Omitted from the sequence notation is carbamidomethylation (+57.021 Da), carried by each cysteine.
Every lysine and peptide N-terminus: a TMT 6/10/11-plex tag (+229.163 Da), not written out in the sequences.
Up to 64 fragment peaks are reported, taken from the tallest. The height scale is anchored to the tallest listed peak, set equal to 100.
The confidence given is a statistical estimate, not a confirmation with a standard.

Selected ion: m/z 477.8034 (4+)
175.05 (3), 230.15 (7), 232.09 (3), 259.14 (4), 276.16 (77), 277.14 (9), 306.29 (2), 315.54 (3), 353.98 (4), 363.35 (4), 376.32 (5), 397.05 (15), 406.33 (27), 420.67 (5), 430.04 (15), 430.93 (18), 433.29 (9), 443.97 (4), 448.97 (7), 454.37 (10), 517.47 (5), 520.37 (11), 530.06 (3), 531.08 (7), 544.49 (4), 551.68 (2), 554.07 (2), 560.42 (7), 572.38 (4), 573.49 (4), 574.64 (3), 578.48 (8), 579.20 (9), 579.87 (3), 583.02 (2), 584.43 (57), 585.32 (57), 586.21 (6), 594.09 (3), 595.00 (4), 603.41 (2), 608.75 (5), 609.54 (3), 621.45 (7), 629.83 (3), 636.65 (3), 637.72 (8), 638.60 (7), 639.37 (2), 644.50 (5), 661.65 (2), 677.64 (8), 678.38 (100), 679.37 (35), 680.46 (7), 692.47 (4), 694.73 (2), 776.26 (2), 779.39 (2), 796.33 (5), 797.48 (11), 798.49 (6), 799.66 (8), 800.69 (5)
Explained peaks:
406.33: b4^3
430.04: b5^3
520.37: y3
433.29: y2
621.45: y4
376.32: y1
692.47: y5
Proposed peptides:
1) KKE(me)EATSGK, unlikely, 30%
2) KKEE(me)ATSGK, unlikely, 10%
3) anything else, possible, 60%
Localization is not certain.
Neutral mass: 1907.184 Da

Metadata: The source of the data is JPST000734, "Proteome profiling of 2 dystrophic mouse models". This sample is of Mus musculus origin. Recorded for this sample: strain: C57BL/6 background; material: tibialis anterior muscle; health: mixed: healthy and Duchenne muscular dystrophy models; time: 16 weeks of age; multiplexed genotypes: wild type, mdx, mdx52 (3 mice each). The sample was digested using trypsin. Instrument used: Q Exactive. Fragmentation used: CID. MS2 resolution: low (0.5 m/z tolerance).